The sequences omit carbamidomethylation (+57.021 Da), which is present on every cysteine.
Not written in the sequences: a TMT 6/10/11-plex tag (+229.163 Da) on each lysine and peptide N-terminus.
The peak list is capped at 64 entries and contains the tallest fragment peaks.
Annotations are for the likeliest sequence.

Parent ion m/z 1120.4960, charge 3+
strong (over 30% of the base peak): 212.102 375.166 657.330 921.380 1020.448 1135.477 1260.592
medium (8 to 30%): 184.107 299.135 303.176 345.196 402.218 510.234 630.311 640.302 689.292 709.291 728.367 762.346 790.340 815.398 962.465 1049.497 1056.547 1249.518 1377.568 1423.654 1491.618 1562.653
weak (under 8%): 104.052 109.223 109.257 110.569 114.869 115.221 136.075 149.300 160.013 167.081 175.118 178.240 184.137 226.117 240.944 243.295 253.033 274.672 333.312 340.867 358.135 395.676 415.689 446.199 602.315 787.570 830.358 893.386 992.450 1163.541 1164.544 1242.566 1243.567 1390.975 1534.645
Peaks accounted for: y1 +R = 175.12, y2 +Q = 303.18, y5 +PQE = 657.33, y6 +A = 728.37, y7 +S = 815.40, y8 +F = 962.47, y9 +S = 1049.50, y10 +N = 1163.54, y11 +P = 1260.59, y12 +Y = 1423.65, b1 +D = 345.20, b2 +G = 402.22, b4 +PM = 630.31, b5 +C = 790.34, b6 +M = 921.38, b7 +V = 1020.45, b8 +D = 1135.48, b9 +N = 1249.52, b10 +Q = 1377.57, b12 +GG = 1491.62, b13 +A = 1562.65, y5-17 = 640.30, y11-17 = 1243.57, a4 = 602.32, a5 = 762.35, a6 = 893.39, a7 = 992.45, internal PN-28 = 184.11, internal PN = 212.10, internal PQ = 226.12, internal PNS = 299.14, internal DNQ = 358.14, internal PNY = 375.17, internal APNY = 446.20, immonium M = 104.05, immonium Y = 136.08, y10 isotope = 1164.54
Putative peptide: DGPMCMVDNQGGAPNYYPNSFSAPQEQR
Est. probability: 99%
Elemental formula: C139[13C]4H212N39[15N]O48S3
Monoisotopic mass: 3358.4644 Da
Precursor mass error: +0.5 ppm
Matched intensity: 83%
Bonds covered: 21 of 27
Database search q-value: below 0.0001
Taxon: Felis catus
Order not fixed by the main ion series: P3-M4, P14-Y16, P24-E26

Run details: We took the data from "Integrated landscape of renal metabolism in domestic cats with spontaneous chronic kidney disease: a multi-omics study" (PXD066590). The analysed material came from Felis catus. Sample details: material: kidney cortex. Proteins were proteolysed with trypsin. Tandem mass spectra were obtained on Orbitrap Fusion Lumos.